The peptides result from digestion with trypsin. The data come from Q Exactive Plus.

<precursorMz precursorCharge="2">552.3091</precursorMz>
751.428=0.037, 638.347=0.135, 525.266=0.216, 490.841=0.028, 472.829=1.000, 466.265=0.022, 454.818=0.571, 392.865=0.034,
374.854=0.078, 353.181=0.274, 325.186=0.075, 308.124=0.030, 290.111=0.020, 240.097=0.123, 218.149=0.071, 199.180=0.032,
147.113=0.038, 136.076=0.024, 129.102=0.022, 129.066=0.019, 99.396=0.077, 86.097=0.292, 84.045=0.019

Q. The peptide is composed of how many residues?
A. It contains 10 residues.

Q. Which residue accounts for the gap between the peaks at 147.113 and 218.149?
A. Observed 71.036, residue mass 71.037, matched to alanine (A).

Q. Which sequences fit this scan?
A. [Gln->pyro-Glu]-QQLLIGSYAK
Certainty: 99%
Other contenders: none found

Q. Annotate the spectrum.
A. y1 +K 147.113, y2 +A 218.149, y5 +GSY 525.266, y6 +I 638.347, y7 +L 751.428, b2 +[Gln->pyro-Glu]-QQ 240.097, b3 +L 353.181, b4 +L 466.265, y1-H2O 129.102, a1 84.045, a3 325.186, GSY-H2O internal 290.111, GSY internal 308.124, L/I immonium 86.097, Y immonium 136.076

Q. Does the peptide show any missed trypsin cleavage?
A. No.